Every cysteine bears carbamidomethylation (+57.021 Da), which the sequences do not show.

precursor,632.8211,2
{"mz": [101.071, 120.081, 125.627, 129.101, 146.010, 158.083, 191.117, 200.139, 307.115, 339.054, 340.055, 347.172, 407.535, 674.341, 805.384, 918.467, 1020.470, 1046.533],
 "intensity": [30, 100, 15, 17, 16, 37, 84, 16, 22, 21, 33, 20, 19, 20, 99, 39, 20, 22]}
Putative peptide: AFQIMQEELR - 90%
Modifications: none | Intensity explained: 66% | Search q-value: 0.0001 | Species: Homo sapiens | Order not shown by the fragments: A1-F2, Q6-R10
Labelled peaks: 120.081 is imm(F), 805.384 is y6, 191.117 is a2, 918.467 is y7, 101.071 is imm(Q), 1046.533 is y8, 347.172 is b3, 674.341 is y5

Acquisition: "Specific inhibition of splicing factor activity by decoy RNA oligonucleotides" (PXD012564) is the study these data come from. Sampled organism(s): Homo sapiens. Decoy RNA oligonucleotides made of tandem repeats of a splicing factor binding motif were designed to bind and inhibit RBFOX1/2, PTBP1 and SRSF1. Biotinylated decoys or a scrambled control oligonucleotide were used to pull down proteins from HEK293 nuclear extracts, in triplicate, and the bound proteins were identified by label-free proteomics. Sample conditions: strain: HEK293; material: nuclear extract; extract: biotinylated RNA oligonucleotide pull-down. Digestion enzyme: trypsin. The experiment used Q Exactive as its mass spectrometer. Multiply charged fragments may be listed at their singly charged m/z, since the data were charge-deconvoluted.